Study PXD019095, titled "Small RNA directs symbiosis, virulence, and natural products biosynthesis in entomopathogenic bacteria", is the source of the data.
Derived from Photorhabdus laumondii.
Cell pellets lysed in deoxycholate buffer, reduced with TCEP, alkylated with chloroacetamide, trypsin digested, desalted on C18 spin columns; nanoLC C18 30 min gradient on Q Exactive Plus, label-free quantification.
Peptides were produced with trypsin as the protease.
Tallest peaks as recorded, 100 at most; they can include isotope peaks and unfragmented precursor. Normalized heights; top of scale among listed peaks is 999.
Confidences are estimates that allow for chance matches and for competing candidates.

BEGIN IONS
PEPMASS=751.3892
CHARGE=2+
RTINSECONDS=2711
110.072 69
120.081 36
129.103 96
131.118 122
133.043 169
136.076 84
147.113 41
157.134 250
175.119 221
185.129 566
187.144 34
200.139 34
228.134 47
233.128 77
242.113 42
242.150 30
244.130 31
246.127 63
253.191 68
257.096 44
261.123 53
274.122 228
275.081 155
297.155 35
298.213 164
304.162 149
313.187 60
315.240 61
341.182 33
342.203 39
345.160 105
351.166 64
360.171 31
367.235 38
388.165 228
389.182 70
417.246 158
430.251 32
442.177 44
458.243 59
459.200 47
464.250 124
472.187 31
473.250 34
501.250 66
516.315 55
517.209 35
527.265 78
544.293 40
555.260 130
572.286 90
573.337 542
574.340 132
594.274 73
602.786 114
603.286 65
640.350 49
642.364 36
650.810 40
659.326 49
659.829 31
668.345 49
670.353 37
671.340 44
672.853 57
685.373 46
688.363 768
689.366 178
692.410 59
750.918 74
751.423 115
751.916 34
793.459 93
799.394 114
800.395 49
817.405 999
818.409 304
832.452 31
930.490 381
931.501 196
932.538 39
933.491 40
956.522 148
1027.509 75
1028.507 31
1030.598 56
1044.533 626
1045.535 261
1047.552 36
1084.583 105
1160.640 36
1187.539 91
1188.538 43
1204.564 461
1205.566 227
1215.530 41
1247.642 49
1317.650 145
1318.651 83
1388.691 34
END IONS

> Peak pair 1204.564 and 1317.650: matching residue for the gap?
The gap comes to 113.086. The residue that fits is leucine or isoleucine (L/I), residue mass 113.084.

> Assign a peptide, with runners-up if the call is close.
  LALC(+57.02)NLEN(+0.98)GVIER | very high, 99%

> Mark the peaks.
| m/z | ion |
|---|---|
| 175.119 | y1 |
| 304.162 | y2 |
| 417.246 | y3 |
| 516.315 | y4 |
| 573.337 | y5 |
| 688.363 | y6 |
| 817.405 | y7 |
| 930.490 | y8 |
| 1044.533 | y9 |
| 1204.564 | y10 |
| 602.786 | y10(2+) |
| 1317.650 | y11 |
| 659.326 | y11(2+) |
| 1388.691 | y12 |
| 185.129 | b2 |
| 298.213 | b3 |
| 458.243 | b4 |
| 572.286 | b5 |
| 685.373 | b6 |
| 670.353 | y6-18 |
| 671.340 | y6-17 |
| 799.394 | y7-18 |
| 1027.509 | y9-17 |
| 1187.539 | y10-17 |
| 594.274 | y10-17(2+) |
| 650.810 | y11-17(2+) |
| 555.260 | b5-17 |
| 668.345 | b6-17 |
| 157.134 | a2 |
| 430.251 | a4 |
| 544.293 | a5 |
| 200.139 | internal NL-28 |
| 228.134 | internal NL |
| 246.127 | internal LC(+57.02)-28 |
| 274.122 | internal LC(+57.02) |
| 275.081 | internal C(+57.02)N |
| 342.203 | internal VIE |
| 345.160 | internal ALC(+57.02) |
| 388.165 | internal LC(+57.02)N |
| 459.200 | internal ALC(+57.02)N |
| 501.250 | internal LC(+57.02)NL |
| 517.209 | internal C(+57.02)NLE |
| 133.043 | immonium C(cam) |
| 574.340 | y5 M+1 |
| 603.286 | y10(2+) M+1 |
| 659.829 | y11(2+) M+1 |
| 689.366 | y6 M+1 |
| 800.395 | y7-18 M+1 |
| 818.409 | y7 M+1 |
| 931.501 | y8 M+1 |
| 1028.507 | y9-17 M+1 |
| 1045.535 | y9 M+1 |
| 1188.538 | y10-17 M+1 |
| 1205.566 | y10 M+1 |
| 1318.651 | y11 M+1 |

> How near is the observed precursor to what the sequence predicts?
Calculated m/z: 751.3876; error: +2.1 ppm.

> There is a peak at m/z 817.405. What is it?
m/z 817.405 is due to y7, that is, the last 7 residues (ENGVIER), charge 1+.

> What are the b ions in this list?
b2, b3, b4, b5 and b6.